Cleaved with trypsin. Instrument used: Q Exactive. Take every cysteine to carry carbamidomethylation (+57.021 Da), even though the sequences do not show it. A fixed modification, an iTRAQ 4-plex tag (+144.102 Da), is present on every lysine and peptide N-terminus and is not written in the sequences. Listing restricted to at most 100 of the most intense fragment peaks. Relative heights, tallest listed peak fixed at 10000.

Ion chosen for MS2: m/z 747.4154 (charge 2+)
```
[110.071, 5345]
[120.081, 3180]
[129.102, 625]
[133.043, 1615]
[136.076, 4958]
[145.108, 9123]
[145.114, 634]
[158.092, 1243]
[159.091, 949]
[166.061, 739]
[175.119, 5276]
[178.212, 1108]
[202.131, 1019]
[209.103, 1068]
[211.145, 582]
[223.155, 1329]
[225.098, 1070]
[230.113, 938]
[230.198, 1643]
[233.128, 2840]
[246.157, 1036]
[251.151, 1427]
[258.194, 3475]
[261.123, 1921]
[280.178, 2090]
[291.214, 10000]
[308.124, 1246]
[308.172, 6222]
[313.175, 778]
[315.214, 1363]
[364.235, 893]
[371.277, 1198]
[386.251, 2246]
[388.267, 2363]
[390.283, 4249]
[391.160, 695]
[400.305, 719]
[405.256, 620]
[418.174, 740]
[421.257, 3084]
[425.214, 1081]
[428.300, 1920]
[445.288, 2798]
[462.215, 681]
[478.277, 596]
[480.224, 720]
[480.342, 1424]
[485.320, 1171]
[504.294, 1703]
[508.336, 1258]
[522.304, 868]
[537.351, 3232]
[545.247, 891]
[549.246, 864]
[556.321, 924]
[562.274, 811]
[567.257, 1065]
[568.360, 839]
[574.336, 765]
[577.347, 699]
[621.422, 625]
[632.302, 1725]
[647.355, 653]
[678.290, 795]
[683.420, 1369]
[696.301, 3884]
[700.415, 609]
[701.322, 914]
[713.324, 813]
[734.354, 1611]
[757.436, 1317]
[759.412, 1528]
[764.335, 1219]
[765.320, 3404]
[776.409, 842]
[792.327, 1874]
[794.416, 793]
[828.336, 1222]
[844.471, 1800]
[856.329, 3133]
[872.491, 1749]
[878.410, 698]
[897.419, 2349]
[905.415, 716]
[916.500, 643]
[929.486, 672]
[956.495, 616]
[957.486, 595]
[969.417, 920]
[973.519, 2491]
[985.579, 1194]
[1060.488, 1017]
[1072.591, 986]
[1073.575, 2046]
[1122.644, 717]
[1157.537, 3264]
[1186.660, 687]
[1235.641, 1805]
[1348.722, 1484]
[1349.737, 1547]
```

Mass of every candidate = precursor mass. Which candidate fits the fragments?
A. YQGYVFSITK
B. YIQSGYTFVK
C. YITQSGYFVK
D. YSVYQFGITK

YITQSGYFVK, listed as C.

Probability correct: 99%
Labelled peaks: 120.08 imm(F) | 136.08 imm(Y) | 145.11 tag ion | 280.18 a1+ | 291.21 y1+ | 308.12 SGY internal | 308.17 b1+ | 390.28 y2+ | 421.26 b2+ | 504.29 b3-H2O+ | 522.30 b3+ | 537.35 y3+ | 700.42 y4+ | 757.44 y5+ | 776.41 b6-H2O+ | 794.42 b6+ | 844.47 y6+ | 929.49 a7+ | 957.49 b7+ | 1073.58 y8+ | 1186.66 y9+